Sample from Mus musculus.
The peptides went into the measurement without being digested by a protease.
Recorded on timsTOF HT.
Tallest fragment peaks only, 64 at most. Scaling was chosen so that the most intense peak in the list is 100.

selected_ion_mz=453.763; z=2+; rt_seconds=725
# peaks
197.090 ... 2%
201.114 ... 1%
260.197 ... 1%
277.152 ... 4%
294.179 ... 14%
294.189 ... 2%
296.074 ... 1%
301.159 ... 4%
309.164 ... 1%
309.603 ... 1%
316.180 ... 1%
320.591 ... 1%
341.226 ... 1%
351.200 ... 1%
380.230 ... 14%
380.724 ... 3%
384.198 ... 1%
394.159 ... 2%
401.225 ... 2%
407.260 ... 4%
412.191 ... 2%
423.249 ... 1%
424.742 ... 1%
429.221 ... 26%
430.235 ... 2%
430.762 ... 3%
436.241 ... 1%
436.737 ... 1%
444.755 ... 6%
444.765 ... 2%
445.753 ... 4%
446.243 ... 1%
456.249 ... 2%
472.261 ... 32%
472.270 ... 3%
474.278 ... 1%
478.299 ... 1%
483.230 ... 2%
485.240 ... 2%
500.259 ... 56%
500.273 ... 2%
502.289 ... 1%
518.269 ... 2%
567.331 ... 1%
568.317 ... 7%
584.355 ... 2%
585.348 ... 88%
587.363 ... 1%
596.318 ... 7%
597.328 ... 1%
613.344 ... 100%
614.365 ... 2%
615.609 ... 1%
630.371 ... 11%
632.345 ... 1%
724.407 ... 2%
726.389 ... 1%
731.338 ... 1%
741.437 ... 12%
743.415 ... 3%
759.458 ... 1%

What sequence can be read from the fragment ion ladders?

Precursor (2+) at m/z 453.763: neutral mass 905.511 Da.

The y ions, taken from the C-terminus, build up from water plus a proton (19.018):
y2 294.179: +275.161 = a gap, perhaps F + K
y3 407.260: +113.081 = L/I
y4 478.299: +71.039 = A
Intact peptide (MH+) less the final y ion: 428.22 = a gap, left open

Reading from the N-terminal end, the b series starts at a proton (1.007):
b ion 301.159: +300.152 = a gap, left open
b ion 429.221: +128.062 = Q
b ion 500.259: +71.038 = A
b ion 613.344: +113.085 = L/I
b ion 741.437: +128.093 = K
Delta mass, final b ion to full peptide (MH+ minus water): 147.07 = F

From these steps alone: [gap 300.152]QALKF. Any L could be I.

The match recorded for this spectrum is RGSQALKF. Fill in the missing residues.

RGS weighs 300.155, for the gap of 300.152.
Its calculated mass is 905.508 Da, and the precursor gives 905.511.

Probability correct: 99%
Peak assignments: 277.15 y2-NH3 | 294.18 y2 | 301.16 b3 | 401.23 a4 | 407.26 y3 | 412.19 b4-NH3 | 429.22 b4 | 444.76 parent-H2O^2 | 472.26 a5 | 478.30 y4 | 483.23 b5-NH3 | 500.26 b5 | 585.35 a6 | 596.32 b6-NH3 | 613.34 b6 | 724.41 b7-NH3 | 741.44 b7